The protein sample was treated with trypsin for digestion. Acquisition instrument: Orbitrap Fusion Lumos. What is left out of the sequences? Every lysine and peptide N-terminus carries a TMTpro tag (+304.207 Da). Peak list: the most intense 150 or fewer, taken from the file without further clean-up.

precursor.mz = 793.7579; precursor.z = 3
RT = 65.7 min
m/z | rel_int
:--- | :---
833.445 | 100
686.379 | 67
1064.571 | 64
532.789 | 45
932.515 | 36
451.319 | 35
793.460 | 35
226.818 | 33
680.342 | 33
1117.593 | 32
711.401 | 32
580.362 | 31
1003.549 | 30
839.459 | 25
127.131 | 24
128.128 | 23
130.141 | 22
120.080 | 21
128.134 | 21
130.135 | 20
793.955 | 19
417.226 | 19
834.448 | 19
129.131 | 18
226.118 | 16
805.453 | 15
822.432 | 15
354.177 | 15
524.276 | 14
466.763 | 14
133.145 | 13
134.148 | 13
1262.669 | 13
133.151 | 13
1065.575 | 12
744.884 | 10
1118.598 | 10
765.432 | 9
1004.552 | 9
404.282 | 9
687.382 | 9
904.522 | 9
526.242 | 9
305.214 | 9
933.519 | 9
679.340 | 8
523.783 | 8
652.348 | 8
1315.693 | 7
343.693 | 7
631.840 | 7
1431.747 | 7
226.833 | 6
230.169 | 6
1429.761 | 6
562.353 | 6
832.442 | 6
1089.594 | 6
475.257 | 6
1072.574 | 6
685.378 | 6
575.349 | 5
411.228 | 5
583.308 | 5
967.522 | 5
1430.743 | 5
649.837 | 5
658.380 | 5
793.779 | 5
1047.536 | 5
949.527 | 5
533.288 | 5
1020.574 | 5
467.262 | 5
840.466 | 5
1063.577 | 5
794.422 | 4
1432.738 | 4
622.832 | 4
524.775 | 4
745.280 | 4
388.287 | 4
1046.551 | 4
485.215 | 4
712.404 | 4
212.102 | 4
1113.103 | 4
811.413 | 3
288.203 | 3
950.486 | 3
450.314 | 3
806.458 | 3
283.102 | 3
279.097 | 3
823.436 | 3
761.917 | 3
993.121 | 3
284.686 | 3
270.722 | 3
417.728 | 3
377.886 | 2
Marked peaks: 451.319 -> y1; 580.362 -> y2; 711.401 -> y3; 839.459 -> y4; 967.522 -> y5; 1064.571 -> y6; 532.789 -> y6²⁺; 583.308 -> y7²⁺; 1262.669 -> y8; 631.840 -> y8²⁺; 404.282 -> b1; 686.379 -> b4; 833.445 -> b5; 932.515 -> b6; 1003.549 -> b7; 1117.593 -> b8; 1315.693 -> b10; 562.353 -> y2-H2O; 822.432 -> y4-NH3; 411.228 -> y4-H2O²⁺; 950.486 -> y5-NH3; 475.257 -> y5-H2O²⁺; 1046.551 -> y6-H2O; 1047.536 -> y6-NH3; 523.783 -> y6-H2O²⁺; 524.276 -> y6-NH3²⁺; 622.832 -> y8-H2O²⁺; 680.342 -> y9-NH3²⁺; 658.380 -> a4; 805.453 -> a5; 904.522 -> a6; 1089.594 -> a8; 212.102 -> internal NP; 226.118 -> internal PQ; 283.102 -> internal D[-18.0106]GQ; 354.177 -> internal PQQ; 485.215 -> internal PQQM; 120.080 -> immonium F; 305.214 -> tag ion; 127.131 -> reporter; 128.128 -> reporter; 128.134 -> reporter; 129.131 -> reporter; 130.135 -> reporter; 130.141 -> reporter; 133.145 -> reporter; 133.151 -> reporter; 134.148 -> reporter; 524.775 -> y6-NH3²⁺ isotope; 533.288 -> y6²⁺ isotope; 687.382 -> b4 isotope; 712.404 -> y3 isotope; 806.458 -> a5 isotope; 823.436 -> y4-NH3 isotope; 834.448 -> b5 isotope; 840.466 -> y4 isotope; 933.519 -> b6 isotope; 1004.552 -> b7 isotope; 1065.575 -> y6 isotope; 1118.598 -> b8 isotope
Best candidate: VD[-18.0106]GQFVANPTPQQMEK
Reliability: fairly high
Modifications: dehydration on D2
Elemental formula: C93[13C]14H169N23[15N]4O31S
Calculated monoisotopic mass: 2378.2550 Da
Share of listed intensity explained: 77%
Cleavages seen: 13 of 15
Source protein: Polyribonucleotide nucleotidyltransferase (pnp, Q6MMS2)
Position in protein: 154-169
Protein's organism: Bdellovibrio bacteriovorus
Order taken from the database: D2-Q4